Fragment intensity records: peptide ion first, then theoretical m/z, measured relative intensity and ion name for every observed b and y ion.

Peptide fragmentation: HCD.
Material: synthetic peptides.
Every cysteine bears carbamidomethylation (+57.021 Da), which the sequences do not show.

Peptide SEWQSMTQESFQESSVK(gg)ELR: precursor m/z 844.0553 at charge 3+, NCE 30
#1 175.119/29 y1
#2 217.082/41 b2
#3 288.203/29 y2
#4 379.730/3 y5 2+
#5 403.161/31 b3
#6 417.246/35 y3
#7 423.246/4 y6 2+
#8 466.762/8 y7 2+
#9 531.220/14 b4
#10 595.312/4 y9 2+
#11 618.252/13 b5
#12 659.383/57 y4
#13 668.846/5 y10 2+
#14 712.362/9 y11 2+
#15 749.292/5 b6
#16 758.452/25 y5
#17 776.884/10 y12 2+
#18 840.913/5 y13 2+
#19 845.484/48 y6
#20 850.340/7 b7
#21 891.437/24 y14 2+
#22 932.516/100 y7
#23 956.957/8 y15 2+
#24 1000.473/23 y16 2+
#25 1061.559/78 y8
#26 1064.502/5 y17 2+
#27 1107.441/5 b9
#28 1189.617/55 y9
#29 1336.686/27 y10
#30 1423.718/23 y11
#31 1552.760/15 y12

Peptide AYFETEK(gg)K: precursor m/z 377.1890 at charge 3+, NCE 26
#1 147.113/11 y1
#2 235.108/24 b2
#3 310.174/2 y4 2+
#4 382.176/2 b3
#5 389.251/38 y2
#6 448.230/12 y6 2+
#7 492.227/3 b7 2+
#8 518.293/14 y3
#9 619.341/100 y4
#10 748.384/49 y5
#11 895.452/10 y6

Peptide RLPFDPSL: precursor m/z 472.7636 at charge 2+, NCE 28
#1 132.102/19 y1
#2 219.134/6 y2
#3 270.192/7 b2
#4 315.174/4 b5 2+
#5 316.187/21 y3
#6 363.700/7 b6 2+
#7 407.216/3 b7 2+
#8 431.214/2 y4
#9 514.314/10 b4
#10 629.341/100 b5
#11 675.335/1 y6
#12 726.393/5 b6
#13 813.425/24 b7

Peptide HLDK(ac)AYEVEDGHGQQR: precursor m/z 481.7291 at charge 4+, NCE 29
#1 175.119/8 y1
#2 251.150/15 b2
#3 268.645/17 b4 2+
#4 303.178/5 y2
#5 304.164/8 b5 2+
#6 313.162/12 y5 2+
#7 341.673/18 y6 2+
#8 366.177/4 b3
#9 399.186/26 y7 2+
#10 431.236/5 y3
#11 463.707/42 y8 2+
#12 488.258/43 y4
#13 513.242/78 y9 2+
#14 536.283/61 b4
#15 577.763/44 y10 2+
#16 607.320/100 b5
#17 625.316/12 y5
#18 650.296/5 b11 2+
#19 659.295/27 y11 2+
#20 682.338/23 y6
#21 694.813/2 y12 2+
#22 770.383/15 b6
#23 797.365/23 y7
#24 899.426/9 b7
#25 926.407/20 y8
#26 1025.476/5 y9

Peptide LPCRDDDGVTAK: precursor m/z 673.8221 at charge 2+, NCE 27
#1 147.113/50 y1
#2 218.150/52 y2
#3 319.198/72 y3
#4 465.193/5 b8 2+
#5 475.287/83 y5
#6 514.727/9 b9 2+
#7 565.251/35 b10 2+
#8 568.754/10 y10 2+
#9 590.314/39 y6
#10 600.769/15 b11 2+
#11 617.280/61 y11 2+
#12 642.303/25 b5
#13 705.341/11 y7
#14 757.330/42 b6
#15 820.368/8 y8
#16 872.357/100 b7
#17 929.378/11 b8
#18 1028.447/74 b9
#19 1129.494/39 b10
#20 1200.531/46 b11

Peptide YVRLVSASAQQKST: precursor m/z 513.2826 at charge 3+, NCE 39
#1 120.066/54 y1
#2 207.098/15 y2
#3 210.124/9 b3 2+
#4 263.139/22 b2
#5 266.666/7 b4 2+
#6 296.158/9 y5 2+
#7 316.200/4 b5 2+
#8 331.677/2 y6 2+
#9 335.193/83 y3
#10 359.716/10 b6 2+
#11 395.235/3 b7 2+
#12 419.240/100 b3
#13 438.751/3 b8 2+
#14 463.251/35 y4
#15 532.324/72 b4
#16 560.304/3 y11 2+
#17 591.310/23 y5
#18 631.393/79 b5
#19 662.347/18 y6
#20 709.891/5 b13 2+
#21 718.425/89 b6
#22 749.379/15 y7
#23 789.462/73 b7
#24 876.494/48 b8
#25 907.448/2 y9
#26 947.531/19 b9
#27 1075.589/9 b10
#28 1203.648/4 b11

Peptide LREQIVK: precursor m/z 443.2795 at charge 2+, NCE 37
#1 147.113/42 y1
#2 246.181/12 y2
#3 264.150/10 b4 2+
#4 270.192/7 b2
#5 399.235/12 b3
#6 527.294/100 b4
#7 640.378/45 b5
#8 739.446/11 b6